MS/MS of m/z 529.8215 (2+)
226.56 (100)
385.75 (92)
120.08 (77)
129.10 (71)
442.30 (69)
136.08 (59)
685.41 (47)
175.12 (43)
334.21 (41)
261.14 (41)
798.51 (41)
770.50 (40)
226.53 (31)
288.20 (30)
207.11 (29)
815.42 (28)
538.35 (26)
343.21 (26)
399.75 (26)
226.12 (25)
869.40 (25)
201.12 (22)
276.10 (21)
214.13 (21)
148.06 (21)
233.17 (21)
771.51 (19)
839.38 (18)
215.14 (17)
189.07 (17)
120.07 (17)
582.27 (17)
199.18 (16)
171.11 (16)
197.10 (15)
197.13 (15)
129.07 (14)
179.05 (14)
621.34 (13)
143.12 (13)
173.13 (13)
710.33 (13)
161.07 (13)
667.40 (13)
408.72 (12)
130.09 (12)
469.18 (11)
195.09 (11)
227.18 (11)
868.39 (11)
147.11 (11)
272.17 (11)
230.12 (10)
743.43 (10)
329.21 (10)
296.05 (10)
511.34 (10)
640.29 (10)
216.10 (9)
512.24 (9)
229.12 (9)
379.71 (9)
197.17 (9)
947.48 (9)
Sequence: GRPVKFIIE
Estimated probability: 0.98
Mass error: +0.0 ppm
Explained intensity: 22%
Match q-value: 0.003
Neutral mass: 1057.628 Da
Annotation: 120.08 = imm F; 148.06 = y1; 197.10 = b2-NH3; 214.13 = b2; 261.14 = y2; 334.21 = b6-H2O++; 343.21 = b6++; 399.75 = b7++; 538.35 = b5; 685.41 = b6

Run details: The biological source of the sample is Fervidobacterium changbaicum. The sample: strain: CBS-1; genome: CP026721. Proteins were subjected to digestion with trypsin. Instrument: Orbitrap Exploris 480.